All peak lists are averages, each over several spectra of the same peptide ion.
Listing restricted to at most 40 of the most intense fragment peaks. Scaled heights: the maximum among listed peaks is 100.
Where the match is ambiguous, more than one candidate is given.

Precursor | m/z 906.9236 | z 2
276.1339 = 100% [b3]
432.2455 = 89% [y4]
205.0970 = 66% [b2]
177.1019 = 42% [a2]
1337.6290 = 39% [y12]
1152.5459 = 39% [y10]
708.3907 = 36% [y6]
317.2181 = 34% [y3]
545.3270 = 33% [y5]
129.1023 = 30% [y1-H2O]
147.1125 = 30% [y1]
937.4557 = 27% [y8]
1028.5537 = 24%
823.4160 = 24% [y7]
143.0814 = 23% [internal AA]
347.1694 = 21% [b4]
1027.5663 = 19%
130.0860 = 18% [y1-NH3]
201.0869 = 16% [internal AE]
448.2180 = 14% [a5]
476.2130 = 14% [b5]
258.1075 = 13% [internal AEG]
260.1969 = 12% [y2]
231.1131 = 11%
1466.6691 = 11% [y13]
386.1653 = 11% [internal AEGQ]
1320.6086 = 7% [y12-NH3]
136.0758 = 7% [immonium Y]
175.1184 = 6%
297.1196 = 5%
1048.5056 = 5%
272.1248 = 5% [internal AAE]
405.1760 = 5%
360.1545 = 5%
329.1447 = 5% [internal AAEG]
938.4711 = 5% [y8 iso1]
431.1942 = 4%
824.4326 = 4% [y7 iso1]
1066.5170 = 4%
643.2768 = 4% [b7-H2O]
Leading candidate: GFAAEGQSQNN[Deamidated]YLN[Deamidated]GLK (0.98)
Mods: deamidation on N11 and deamidation on N14
Chemical formula: C78H117N21O29
Explained intensity: 90%
Protein match: Ferrichrome outer membrane transporter/phage receptor (fhuA, P06971)
Protein positions: 127-143
Species: Escherichia coli

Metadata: The origin of the sample is Escherichia coli. How were the ions fragmented? By HCD.